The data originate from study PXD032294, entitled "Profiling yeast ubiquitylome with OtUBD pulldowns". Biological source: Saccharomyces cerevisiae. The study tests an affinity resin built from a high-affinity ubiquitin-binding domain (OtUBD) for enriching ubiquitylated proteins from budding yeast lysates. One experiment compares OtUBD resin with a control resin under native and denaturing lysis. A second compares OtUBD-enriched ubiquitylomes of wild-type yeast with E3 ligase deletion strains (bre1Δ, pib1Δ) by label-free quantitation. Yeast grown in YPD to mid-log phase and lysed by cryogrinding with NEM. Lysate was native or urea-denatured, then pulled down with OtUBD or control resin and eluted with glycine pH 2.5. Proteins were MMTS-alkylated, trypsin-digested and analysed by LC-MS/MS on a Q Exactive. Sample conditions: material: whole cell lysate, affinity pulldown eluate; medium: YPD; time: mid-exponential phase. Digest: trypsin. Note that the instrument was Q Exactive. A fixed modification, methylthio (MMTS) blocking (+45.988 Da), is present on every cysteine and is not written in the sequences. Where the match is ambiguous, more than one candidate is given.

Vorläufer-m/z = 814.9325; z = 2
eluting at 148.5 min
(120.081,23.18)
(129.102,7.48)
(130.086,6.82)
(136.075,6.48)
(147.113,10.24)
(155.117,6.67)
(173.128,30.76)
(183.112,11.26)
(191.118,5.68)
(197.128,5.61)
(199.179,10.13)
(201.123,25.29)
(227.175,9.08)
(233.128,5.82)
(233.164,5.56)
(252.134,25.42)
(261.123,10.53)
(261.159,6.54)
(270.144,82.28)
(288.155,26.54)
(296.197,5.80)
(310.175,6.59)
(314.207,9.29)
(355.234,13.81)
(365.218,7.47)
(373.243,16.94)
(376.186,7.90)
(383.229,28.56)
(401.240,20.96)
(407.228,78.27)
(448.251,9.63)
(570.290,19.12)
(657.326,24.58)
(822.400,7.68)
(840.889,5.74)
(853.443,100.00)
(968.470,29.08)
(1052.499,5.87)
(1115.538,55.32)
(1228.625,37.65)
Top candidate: LSSILFDPVSYPYK - 99%
Mods: none
Elemental formula: C79H117N15O22
Theoretical neutral mass: 1627.8498 Da
Share of listed intensity explained: 89%
Bonds covered: 11 of 13
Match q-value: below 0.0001
Protein match: Nucleoporin NUP145 (NUP145, P49687)
Residues: 842-855
Organism: Saccharomyces cerevisiae
Observed mass: 1627.850 Da
Explained peaks:
(120.081,23.18) <F immonium>
(129.102,7.48) <y1-18>
(130.086,6.82) <y1-17>
(136.075,6.48) <Y immonium>
(147.113,10.24) <y1>
(155.117,6.67) <?>
(173.128,30.76) <a2>
(183.112,11.26) <b2-18>
(191.118,5.68) <?>
(197.128,5.61) <int(PV)>
(199.179,10.13) <int(IL-28)>
(201.123,25.29) <b2>
(227.175,9.08) <int(IL)>
(233.128,5.82) <int(YP-28)>
(233.164,5.56) <int(LF-28)>
(252.134,25.42) <?>
(261.123,10.53) <int(YP)>
(261.159,6.54) <int(LF)>
(270.144,82.28) <b3-18>
(288.155,26.54) <b3>
(296.197,5.80) <int(SIL-18)>
(310.175,6.59) <y2>
(314.207,9.29) <int(SIL)>
(355.234,13.81) <?>
(365.218,7.47) <?>
(373.243,16.94) <a4>
(376.186,7.90) <int(LFD)>
(383.229,28.56) <b4-18>
(401.240,20.96) <b4>
(407.228,78.27) <y3>
(448.251,9.63) <?>
(570.290,19.12) <y4>
(657.326,24.58) <y5>
(822.400,7.68) <?>
(840.889,5.74) <?>
(853.443,100.00) <y7>
(968.470,29.08) <y8>
(1052.499,5.87) <?>
(1115.538,55.32) <y9>
(1228.625,37.65) <y10>